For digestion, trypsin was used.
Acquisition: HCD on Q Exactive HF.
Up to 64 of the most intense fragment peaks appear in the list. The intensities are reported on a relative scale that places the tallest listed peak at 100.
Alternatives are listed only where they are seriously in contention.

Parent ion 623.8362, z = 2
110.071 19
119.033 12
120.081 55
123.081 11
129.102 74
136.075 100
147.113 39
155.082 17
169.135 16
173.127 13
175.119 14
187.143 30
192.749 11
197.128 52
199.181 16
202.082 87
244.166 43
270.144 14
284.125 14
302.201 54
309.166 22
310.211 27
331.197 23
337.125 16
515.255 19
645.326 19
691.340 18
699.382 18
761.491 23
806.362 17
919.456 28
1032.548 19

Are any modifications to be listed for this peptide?
Yes, it has carbamidomethylation on C6.

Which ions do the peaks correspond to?
147.113 y1; 244.166 y2; 331.197 y3; 691.340 y6; 806.362 y7; 919.456 y8; 1032.548 y9; 129.102 y1-H2O; 197.128 b2-H2O; 310.211 b3-H2O; 187.143 a2

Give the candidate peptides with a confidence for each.
1) LTLLDC(cam)SLSPK: 90%

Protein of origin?
glutathione dehydrogenase (ascorbate) (PHATRDRAFT_36641, B7G1X6), residues 197 to 207.